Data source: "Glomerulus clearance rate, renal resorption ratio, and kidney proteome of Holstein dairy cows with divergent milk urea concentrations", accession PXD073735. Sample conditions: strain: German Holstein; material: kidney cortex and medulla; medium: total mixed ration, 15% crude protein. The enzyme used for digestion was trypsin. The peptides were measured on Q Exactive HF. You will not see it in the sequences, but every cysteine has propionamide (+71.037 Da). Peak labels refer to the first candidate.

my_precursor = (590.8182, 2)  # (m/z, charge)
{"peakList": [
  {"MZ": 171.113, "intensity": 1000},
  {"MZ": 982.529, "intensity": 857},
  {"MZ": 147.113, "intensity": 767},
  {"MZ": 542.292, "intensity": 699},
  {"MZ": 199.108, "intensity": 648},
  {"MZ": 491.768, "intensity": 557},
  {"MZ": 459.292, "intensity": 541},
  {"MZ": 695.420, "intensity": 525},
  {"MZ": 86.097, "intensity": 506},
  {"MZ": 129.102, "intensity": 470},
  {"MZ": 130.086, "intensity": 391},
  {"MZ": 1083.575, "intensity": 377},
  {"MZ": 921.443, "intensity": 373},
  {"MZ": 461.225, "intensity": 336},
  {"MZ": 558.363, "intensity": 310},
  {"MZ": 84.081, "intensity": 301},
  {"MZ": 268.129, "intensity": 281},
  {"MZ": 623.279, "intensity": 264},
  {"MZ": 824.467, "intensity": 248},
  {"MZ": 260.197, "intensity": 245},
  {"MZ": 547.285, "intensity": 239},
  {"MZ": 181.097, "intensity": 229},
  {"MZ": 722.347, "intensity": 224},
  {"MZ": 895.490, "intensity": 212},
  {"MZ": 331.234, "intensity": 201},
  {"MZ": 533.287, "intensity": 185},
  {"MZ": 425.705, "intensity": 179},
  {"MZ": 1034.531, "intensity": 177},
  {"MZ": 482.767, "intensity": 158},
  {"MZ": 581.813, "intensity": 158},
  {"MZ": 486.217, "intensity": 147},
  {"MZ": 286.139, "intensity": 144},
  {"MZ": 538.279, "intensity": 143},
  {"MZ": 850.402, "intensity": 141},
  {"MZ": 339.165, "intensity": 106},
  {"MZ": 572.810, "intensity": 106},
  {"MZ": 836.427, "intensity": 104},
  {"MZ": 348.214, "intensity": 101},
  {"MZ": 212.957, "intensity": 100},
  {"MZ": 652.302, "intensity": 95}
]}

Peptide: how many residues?
Length: 12 residues.

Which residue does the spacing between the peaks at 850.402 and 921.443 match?
Delta = 71.041; match: alanine (A) (residue mass 71.037).

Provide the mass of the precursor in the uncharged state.
1179.622 Da, which is the difference m/z − 1.00728 multiplied by 2.

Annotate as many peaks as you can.
y(1) +K at 147.113, y(2) +L at 260.197, y(3) +A at 331.234, y(5) +GA at 459.292, y(6) +V at 558.363, y(7) +H at 695.420, y(7)++ at 348.214, y(8) +E at 824.467, y(9) +A at 895.490, y(10) +S at 982.529, y(10)++ at 491.768, y(11) +T at 1083.575, y(11)++ at 542.292, b(2) +PT at 199.108, b(3) +S at 286.139, b(5) +AE at 486.217, b(6) +H at 623.279, b(7) +V at 722.347, b(9) +GA at 850.402, b(9)++ at 425.705, b(10) +A at 921.443, b(10)++ at 461.225, b(11) +L at 1034.531, y(1)-H2O at 129.102, y(1)-NH3 at 130.086, y(10)-H2O++ at 482.767, y(11)-H2O++ at 533.287, b(2)-H2O at 181.097, b(3)-H2O at 268.129, b(4)-H2O at 339.165, a(2) at 171.113, prec-H2O++ at 581.813, immonium K-NH3 at 84.081, immonium L/I at 86.097

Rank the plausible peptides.
1. PTSAEHVGAALK - 99%